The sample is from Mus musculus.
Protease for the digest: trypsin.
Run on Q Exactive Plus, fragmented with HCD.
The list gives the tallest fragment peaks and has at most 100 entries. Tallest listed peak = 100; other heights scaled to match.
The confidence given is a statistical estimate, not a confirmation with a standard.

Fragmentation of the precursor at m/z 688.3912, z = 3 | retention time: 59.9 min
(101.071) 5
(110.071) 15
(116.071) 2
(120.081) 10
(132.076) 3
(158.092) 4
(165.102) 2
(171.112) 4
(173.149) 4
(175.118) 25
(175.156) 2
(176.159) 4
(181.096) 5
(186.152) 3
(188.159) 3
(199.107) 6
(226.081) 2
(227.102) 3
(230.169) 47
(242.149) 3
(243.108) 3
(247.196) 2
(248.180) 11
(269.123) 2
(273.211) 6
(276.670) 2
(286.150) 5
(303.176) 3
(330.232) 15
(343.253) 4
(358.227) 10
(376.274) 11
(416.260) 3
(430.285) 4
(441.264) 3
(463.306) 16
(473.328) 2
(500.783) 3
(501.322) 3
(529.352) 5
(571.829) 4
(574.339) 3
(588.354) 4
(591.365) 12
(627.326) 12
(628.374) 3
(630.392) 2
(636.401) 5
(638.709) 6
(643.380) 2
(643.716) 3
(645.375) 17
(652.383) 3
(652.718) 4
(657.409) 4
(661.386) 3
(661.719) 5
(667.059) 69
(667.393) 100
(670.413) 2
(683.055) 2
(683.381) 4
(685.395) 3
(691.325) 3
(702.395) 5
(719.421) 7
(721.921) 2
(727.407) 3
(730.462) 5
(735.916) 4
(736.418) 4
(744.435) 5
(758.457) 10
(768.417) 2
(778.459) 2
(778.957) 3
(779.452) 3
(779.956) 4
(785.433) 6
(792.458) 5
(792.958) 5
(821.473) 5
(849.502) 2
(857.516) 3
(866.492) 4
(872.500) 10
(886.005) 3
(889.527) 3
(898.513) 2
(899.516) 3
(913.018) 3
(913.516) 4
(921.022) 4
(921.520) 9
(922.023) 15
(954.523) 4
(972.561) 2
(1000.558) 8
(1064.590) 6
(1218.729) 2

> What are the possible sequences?
(tmt)-QM(ox)ADTGK(tmt)LNTLLQR
Posterior probability: 99%

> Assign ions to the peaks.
{"y1": 175.118, "y2": 303.176, "y3": 416.260, "y5": 630.392, "y6": 744.435, "y7": 857.516, "y9^2": 636.401, "y12^2": 779.956, "b1": 358.227, "b4": 691.325, "y1-NH3": 158.092, "y2-NH3": 286.150, "y6-NH3": 727.407, "b2-CH4SO": 441.264, "b4-CH4SO": 627.326, "a1": 330.232, "precursor-CH4SO^3": 667.059, "imm Q": 101.071, "tag ion": 230.169, "precursor-CH4SO^3 13C": 667.393}

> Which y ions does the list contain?
y1, y2, y3, y5, y6, y7, y9 and y12.